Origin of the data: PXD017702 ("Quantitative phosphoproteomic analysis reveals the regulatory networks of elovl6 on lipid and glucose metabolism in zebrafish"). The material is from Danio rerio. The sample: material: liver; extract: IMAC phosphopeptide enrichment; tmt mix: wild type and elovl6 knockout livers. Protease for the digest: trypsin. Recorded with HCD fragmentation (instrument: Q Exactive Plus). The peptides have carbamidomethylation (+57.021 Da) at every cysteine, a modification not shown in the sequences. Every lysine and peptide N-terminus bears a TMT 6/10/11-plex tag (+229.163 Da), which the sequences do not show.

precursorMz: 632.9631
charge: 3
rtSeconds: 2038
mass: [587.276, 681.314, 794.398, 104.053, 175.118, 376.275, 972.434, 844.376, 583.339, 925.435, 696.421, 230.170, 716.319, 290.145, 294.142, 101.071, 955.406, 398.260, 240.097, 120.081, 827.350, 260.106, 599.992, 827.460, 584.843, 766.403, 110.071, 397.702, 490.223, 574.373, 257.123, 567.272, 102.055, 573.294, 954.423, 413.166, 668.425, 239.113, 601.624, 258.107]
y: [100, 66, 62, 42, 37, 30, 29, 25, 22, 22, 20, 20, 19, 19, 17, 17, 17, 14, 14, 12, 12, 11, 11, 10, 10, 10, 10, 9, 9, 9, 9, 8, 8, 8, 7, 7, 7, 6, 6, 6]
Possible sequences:
1. S(ph)VANLMQQEPAEDR (firm)
Modified residues: phosphorylation on S1
Precursor mass error: +1.2 ppm
Share of listed intensity explained: 85%
Cleavages seen: 10 of 13
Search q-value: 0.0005
Taxon: Danio rerio
Neutral mass: 1895.867 Da
Residues the ladder does not order: S1-A3, A11-E12
Ions assigned: {"y1 +R": 175.118, "y2 +D": 290.145, "y4 +AE": 490.223, "y5 +P": 587.276, "y5++": 294.142, "y6 +E": 716.319, "y7 +Q": 844.376, "y8 +Q": 972.434, "b3 +S(ph)VA": 567.272, "b4 +N": 681.314, "b5 +L": 794.398, "b6 +M": 925.435, "y7-NH3": 827.350, "y8-H2O": 954.423, "y8-NH3": 955.406, "b2-H3PO4": 398.260, "b4-H3PO4": 583.339, "b5-H3PO4": 696.421, "b6-H3PO4": 827.460, "a5": 766.403, "int. QE-H2O": 240.097, "int. QQ": 257.123, "int. QE": 258.107, "int. MQ": 260.106, "int. PAED": 413.166, "immonium Q": 101.071, "immonium E": 102.055, "immonium M": 104.053, "intact tag": 230.170}